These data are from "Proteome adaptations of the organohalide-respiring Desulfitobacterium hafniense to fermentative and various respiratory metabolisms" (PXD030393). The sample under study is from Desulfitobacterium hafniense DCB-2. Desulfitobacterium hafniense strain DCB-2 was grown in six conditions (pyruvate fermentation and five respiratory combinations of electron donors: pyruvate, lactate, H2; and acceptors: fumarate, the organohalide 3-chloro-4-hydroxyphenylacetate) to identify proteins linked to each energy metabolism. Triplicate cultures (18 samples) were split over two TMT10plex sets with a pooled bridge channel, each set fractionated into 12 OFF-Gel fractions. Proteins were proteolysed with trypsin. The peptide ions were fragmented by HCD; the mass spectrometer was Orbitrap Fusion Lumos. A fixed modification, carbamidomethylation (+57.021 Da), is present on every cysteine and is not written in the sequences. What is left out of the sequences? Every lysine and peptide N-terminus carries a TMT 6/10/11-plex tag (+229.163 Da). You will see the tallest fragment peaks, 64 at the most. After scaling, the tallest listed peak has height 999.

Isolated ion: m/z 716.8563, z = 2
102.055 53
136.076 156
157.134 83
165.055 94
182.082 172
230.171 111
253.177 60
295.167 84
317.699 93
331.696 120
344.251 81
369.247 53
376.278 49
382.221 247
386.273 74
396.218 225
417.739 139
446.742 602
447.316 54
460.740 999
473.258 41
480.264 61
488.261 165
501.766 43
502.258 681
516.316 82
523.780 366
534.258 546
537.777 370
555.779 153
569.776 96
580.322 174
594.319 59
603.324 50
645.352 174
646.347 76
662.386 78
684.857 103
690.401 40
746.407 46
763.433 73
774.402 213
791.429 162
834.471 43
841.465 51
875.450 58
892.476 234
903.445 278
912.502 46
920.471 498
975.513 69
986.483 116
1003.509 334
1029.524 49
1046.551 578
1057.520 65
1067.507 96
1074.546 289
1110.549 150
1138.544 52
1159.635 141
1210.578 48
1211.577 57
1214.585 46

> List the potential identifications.
RFEEEM[Oxidation]ALY
Assignment confidence: near certain

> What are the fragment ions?
y1	182.082
y2	295.167
b1	386.273
b3	662.386
b4	791.429
b4++	396.218
b5	920.471
b5++	460.740
b6	1067.507
b6++	534.258
b7	1138.544
b7++	569.776
b2-NH3	516.316
b3-NH3	645.352
b4-NH3	774.402
b5-NH3	903.445
b6-CH4SO	1003.509
b7-CH4SO	1074.546
a4	763.433
a5	892.476
a7	1110.549
precursor-CH4SO++	684.857
imm E	102.055
imm Y	136.076
whole tag	230.171

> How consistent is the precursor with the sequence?
+5.1 ppm, based on a calculated m/z of 716.8526.

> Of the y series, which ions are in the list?
y1 and y2.

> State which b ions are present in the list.
b1, b3, b4, b5, b6 and b7.

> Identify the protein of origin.
Glutamine--scyllo-inositol transaminase (Dhaf_4493, B8FWJ6), residues 40 to 48.